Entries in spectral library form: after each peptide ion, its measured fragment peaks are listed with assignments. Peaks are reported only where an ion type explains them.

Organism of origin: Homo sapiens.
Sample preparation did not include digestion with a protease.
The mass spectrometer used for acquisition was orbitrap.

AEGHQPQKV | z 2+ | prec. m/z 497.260
- 70.066 33 (immonium P)
- 72.081 16 (immonium V)
- 84.045 11 (immonium E-H2O)
- 84.081 82 (immonium K-NH3)
- 102.056 19 (immonium E)
- 118.087 11 (y1)
- 173.092 56 (a2)
- 201.087 38 (b2)
- 229.155 10 (y2-NH3)
- 246.182 58 (y2)
- 323.146 23 (internal GHQ)
- 354.213 18 (internal PQK)
- 367.172 28 (a4)
- 368.709 20 (y6^2)
- 388.706 19 (y7-NH3^2)
- 395.167 26 (b4)
- 471.293 52 (y4)
- 523.227 85 (b5)
- 582.325 24 (y5-NH3)
- 731.311 14 (b7-NH3)
- 748.337 47 (b7)
- 793.431 78 (y7)
- 859.400 28 (b8-NH3)
- 993.509 100 (precursor)
P(correct): 99%